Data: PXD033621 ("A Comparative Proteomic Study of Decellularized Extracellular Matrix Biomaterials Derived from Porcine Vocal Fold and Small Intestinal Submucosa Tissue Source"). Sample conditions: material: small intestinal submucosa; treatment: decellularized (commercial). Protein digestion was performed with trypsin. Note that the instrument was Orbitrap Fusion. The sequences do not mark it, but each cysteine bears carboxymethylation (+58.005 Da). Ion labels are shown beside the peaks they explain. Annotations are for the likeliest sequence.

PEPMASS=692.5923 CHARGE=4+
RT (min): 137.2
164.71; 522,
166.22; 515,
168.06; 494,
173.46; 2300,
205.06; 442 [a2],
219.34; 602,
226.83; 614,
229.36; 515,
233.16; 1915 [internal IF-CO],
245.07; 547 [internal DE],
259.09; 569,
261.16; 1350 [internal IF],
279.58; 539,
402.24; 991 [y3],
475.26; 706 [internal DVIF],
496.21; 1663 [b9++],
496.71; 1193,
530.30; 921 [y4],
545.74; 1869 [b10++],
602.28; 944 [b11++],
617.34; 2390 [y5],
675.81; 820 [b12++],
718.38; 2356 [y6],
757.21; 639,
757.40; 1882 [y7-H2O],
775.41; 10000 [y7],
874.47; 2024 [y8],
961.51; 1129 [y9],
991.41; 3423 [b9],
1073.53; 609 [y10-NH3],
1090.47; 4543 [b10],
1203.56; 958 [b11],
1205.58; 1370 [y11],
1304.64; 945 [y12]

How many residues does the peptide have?
Residue count: 25.

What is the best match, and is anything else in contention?
ACEKDSLADVIFLVDESVGTSQNLR
Match confidence: 0.99

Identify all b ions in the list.
b9, b10, b11 and b12.

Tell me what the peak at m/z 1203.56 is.
The m/z 1203.56 peak is b11, meaning the first 11 residues (ACEKDSLADVI), charge 1+.